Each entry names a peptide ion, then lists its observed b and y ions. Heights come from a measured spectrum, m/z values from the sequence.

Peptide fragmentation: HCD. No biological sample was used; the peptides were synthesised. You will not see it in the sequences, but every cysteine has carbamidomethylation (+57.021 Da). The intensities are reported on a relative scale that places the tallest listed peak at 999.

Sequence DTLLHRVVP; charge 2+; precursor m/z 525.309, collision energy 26
(116.071,190) y_1
(215.139,60) y_2
(217.082,50) b_2
(330.166,80) b_3
(368.709,70) b_6²⁺
(417.271,70) y_7²⁺
(418.243,350) b_7²⁺
(467.777,999) b_8²⁺
(470.309,50) y_4
(607.367,240) y_5
(720.452,140) y_6
(833.536,40) y_7
(934.547,210) b_8

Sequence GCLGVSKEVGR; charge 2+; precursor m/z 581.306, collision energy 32
(175.119,40) y_1
(218.059,599) b_2
(232.140,80) y_2
(331.143,100) b_3
(331.209,130) y_3
(338.193,50) y_6²⁺
(387.727,40) y_7²⁺
(388.165,180) b_4
(416.238,290) y_8²⁺
(460.251,150) y_4
(472.780,420) y_9²⁺
(487.233,60) b_5
(552.795,150) y_10²⁺
(574.265,20) b_6
(588.346,160) y_5
(675.378,839) y_6
(774.447,220) y_7
(831.468,999) y_8
(930.471,20) b_9
(944.552,430) y_9

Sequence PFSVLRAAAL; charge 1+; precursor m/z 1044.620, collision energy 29
(245.128,110) b_2
(332.160,240) b_3
(431.229,410) b_4
(501.314,230) y_5
(544.313,300) b_5
(614.398,120) y_6
(700.414,999) b_6
(713.467,130) y_7
(771.451,260) b_7
(800.499,130) y_8
(842.488,260) b_8
(913.525,699) b_9

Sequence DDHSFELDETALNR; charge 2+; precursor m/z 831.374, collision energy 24
(175.119,90) y_1
(289.162,110) y_2
(368.120,509) b_3
(402.246,80) y_3
(455.152,450) b_4
(473.283,80) y_4
(574.331,140) y_5
(602.221,180) b_5
(703.373,300) y_6
(716.347,999) y_12²⁺
(731.263,360) b_6
(773.860,340) y_13²⁺
(818.400,450) y_7
(844.347,240) b_7
(931.484,450) y_8
(959.374,180) b_8
(1060.527,490) y_9
(1088.417,80) b_9
(1189.464,60) b_10
(1207.595,539) y_10
(1260.501,50) b_11
(1294.627,679) y_11
(1373.586,70) b_12
(1487.629,50) b_13

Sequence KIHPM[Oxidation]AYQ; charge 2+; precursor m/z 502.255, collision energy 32
(147.076,999) y_1
(242.186,80) b_2
(310.140,250) y_2
(312.170,160) b_5²⁺
(347.689,200) b_6²⁺
(379.245,789) b_3
(381.177,60) y_3
(429.221,90) b_7²⁺
(623.333,100) b_5
(625.265,480) y_5
(694.370,310) b_6
(762.324,40) y_6
(857.434,360) b_7

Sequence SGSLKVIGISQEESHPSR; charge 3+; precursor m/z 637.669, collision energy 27
(175.119,36) y_1
(232.093,214) b_3
(248.635,71) y_4²⁺
(262.151,36) y_2
(292.151,107) y_5²⁺
(345.177,71) b_4
(356.672,71) y_6²⁺
(359.204,999) y_3
(421.194,71) y_7²⁺
(473.272,71) b_5
(485.223,214) y_8²⁺
(496.263,321) y_4
(528.739,642) y_9²⁺
(572.340,321) b_6
(583.295,464) y_5
(613.792,500) y_11²⁺
(670.334,749) y_12²⁺
(685.424,321) b_7
(712.337,500) y_6
(719.868,606) y_13²⁺
(742.446,464) b_8
(776.902,392) b_15²⁺
(783.915,500) y_14²⁺
(841.380,642) y_7
(855.530,678) b_9
(883.973,71) y_16²⁺
(942.562,178) b_10
(969.438,214) y_8
(1056.470,285) y_9

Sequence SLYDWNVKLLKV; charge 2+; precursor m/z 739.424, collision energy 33
(201.123,999) b_2
(246.181,829) y_2
(359.265,190) y_3
(364.187,60) b_3
(472.349,150) y_4
(479.214,200) b_4
(500.321,140) y_8²⁺
(557.835,130) y_9²⁺
(600.444,400) y_5
(639.366,240) y_10²⁺
(699.513,200) y_6
(779.336,110) b_6
(813.556,300) y_7
(878.404,200) b_7
(999.635,460) y_8
(1114.662,599) y_9
(1119.583,300) b_9
(1232.667,230) b_10
(1277.725,599) y_10